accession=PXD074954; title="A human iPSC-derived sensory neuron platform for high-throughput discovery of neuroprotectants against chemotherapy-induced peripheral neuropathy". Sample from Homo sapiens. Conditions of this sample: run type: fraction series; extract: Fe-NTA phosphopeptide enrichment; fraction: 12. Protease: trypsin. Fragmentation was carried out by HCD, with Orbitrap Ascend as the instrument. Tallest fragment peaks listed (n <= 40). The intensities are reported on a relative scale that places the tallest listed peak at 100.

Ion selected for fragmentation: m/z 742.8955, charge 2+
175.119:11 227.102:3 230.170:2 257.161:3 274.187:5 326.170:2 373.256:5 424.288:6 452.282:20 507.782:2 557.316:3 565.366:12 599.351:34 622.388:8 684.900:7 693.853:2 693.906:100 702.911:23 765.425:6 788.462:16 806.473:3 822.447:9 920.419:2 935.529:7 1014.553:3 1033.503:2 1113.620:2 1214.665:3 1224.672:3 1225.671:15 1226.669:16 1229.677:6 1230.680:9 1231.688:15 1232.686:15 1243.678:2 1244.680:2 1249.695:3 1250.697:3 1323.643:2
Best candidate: [+304.2071]-FIGPS[+79.9663]PEVVR
ID confidence: very high
Competing matches: nothing close
Elemental formula: C59[13C]7H107N14[15N]2O20P
Monoisotopic mass: 1483.7761 Da
Error: +0.3 ppm
Intensity explained: 65%
Bond coverage: 7 of 9
Taxon: Homo sapiens
Peak identities: y1 175.119, int. PE 227.102, y2-NH3 257.161, y2 274.187, int. PEV 326.170, y3 373.256, a1 424.288, b1 452.282, b2 565.366, y5 599.351, b3 622.388, precursor-H3PO4^2+ 693.906, y7-H3PO4 765.425, b5-H3PO4 788.462, y8-H3PO4 822.447, y8 920.419, y9-H3PO4 935.529, b7-H3PO4 1014.553, y9 1033.503, b8-H3PO4 1113.620